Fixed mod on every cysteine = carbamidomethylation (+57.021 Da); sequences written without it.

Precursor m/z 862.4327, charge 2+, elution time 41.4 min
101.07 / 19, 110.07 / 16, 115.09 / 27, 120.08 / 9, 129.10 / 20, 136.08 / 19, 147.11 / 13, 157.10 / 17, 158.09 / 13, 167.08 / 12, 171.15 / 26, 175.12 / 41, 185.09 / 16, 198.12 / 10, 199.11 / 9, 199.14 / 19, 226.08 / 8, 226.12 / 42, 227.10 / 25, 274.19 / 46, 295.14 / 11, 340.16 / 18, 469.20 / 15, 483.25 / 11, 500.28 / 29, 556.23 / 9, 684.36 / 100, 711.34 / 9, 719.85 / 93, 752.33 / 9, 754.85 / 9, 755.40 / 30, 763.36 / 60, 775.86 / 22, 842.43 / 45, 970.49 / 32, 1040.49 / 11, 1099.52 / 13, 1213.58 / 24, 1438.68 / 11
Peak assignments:
  101.07 Imm-Q
  157.10 int SP-28
  158.09 y1-17
  167.08 int SP-18
  171.15 a2
  175.12 y1
  185.09 int SP
  198.12 int PQ-28
  199.11 int PE-28
  199.14 b2
  226.12 int PQ
  227.10 int PE
  274.19 y2
  340.16 int PQN
  469.20 int PQNE
  483.25 y4-17
  500.28 y4
  684.36 y6
  711.34 y13-17^2
  719.85 y13^2
  754.85 y14-17^2
  755.40 y7
  763.36 y14^2
  842.43 y8
  970.49 y9
  1040.49 b10
  1099.52 y10
  1213.58 y11
  1438.68 y13
Best hit: VVSPQNEQSAPSPEVR (confident)
Precursor error: -1.6 ppm | Intensity explained: 83% | Cleavages seen: 11 of 15 | Taxon: Brugia malayi | Order taken from the database: P4-Q5, P11-S12, P13-E14

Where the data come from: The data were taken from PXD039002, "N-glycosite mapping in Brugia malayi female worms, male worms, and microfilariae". The biological source of the sample is Brugia malayi. Sample details: material: microfilariae; time: microfilariae; treatment: PNGase F deglycosylation in 18O water; extract: total tryptic peptides (no enrichment). The proteins had been digested by trypsin. Note that the data were acquired on Q Exactive with HCD fragmentation.